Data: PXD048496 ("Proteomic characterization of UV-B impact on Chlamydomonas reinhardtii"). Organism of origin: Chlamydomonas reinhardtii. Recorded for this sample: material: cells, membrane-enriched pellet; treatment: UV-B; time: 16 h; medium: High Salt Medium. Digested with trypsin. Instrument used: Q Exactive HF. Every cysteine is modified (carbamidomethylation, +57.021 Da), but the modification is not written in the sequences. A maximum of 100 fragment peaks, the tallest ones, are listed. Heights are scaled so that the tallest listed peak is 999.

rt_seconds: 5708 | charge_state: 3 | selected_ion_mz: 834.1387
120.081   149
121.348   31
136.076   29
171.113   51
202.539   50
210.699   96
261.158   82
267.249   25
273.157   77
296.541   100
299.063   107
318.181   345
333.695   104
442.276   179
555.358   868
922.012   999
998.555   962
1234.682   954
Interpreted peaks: 120.08 (immonium F) | 171.11 (b(2)) | 261.16 (internal LF) | 318.18 (b(3)) | 442.28 (y(4)) | 555.36 (y(5)) | 922.01 (y(17)^2+) | 998.56 (y(9)) | 1234.68 (y(11))
Interpretation: GLFIINPQGVVQHVTINDLPIGR (prob. 90%)
Modifications: none
Molecular formula: C114H186N32O31
Calculated mass: 2499.3962 Da
Mass error: -0.8 ppm
Matched intensity: 88%
Backbone bonds with an ion: 7 of 22
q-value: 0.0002
Species: Chlamydomonas reinhardtii
Residues the ladder does not order: G1-L2, I4-N6, P7-Q12, H13-V14, T15-D18, P20-R23